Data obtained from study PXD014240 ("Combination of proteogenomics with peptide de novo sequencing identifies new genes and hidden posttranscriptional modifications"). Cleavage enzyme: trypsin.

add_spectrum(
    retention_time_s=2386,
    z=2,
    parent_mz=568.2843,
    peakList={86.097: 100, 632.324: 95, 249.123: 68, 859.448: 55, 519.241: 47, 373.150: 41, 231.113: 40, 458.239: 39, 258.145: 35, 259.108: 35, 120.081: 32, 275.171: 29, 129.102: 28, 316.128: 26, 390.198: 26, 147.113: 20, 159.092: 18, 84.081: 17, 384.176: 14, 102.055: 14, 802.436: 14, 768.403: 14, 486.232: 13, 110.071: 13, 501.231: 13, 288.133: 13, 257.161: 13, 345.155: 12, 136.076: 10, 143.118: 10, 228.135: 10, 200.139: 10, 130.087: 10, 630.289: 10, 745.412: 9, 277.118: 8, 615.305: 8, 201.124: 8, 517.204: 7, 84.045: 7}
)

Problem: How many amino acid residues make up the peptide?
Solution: It contains 10 residues.

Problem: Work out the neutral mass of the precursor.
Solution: 1134.554 Da, found by subtracting 1.00728 from the m/z and multiplying the difference by 2.

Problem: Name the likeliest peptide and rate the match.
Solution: EFGGIIEDQK, probability 99%

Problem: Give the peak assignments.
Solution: 86.097 = imm L/I | 632.324 = y_5 | 249.123 = a_2 | 859.448 = y_8 | 519.241 = y_4 | 373.150 = b_4-H2O | 258.145 = y_2-NH3 | 259.108 = b_2-H2O | 120.081 = imm F | 275.171 = y_2 | 129.102 = y_1-H2O | 316.128 = b_3-H2O | 390.198 = y_3 | 147.113 = y_1 | 84.081 = imm K-NH3 | 102.055 = a_1 | 802.436 = y_7 | 486.232 = b_5-H2O | 501.231 = y_4-H2O | 257.161 = y_2-H2O | 228.135 = internal GGI | 130.087 = y_1-NH3 | 745.412 = y_6 | 277.118 = b_2 | 615.305 = y_5-NH3 | 84.045 = imm E-H2O

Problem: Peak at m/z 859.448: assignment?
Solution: That peak, m/z 859.448, is y_8: the last 8 residues (GGIIEDQK), charge 1+.

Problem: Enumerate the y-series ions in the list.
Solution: y1, y2, y3, y4, y5, y6, y7 and y8.

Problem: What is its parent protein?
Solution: Glutathione S-transferase omega-like 2 (SMACR_01776, A0A8S9A670), residues 238 to 247.

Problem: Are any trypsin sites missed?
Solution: Missed sites: 0.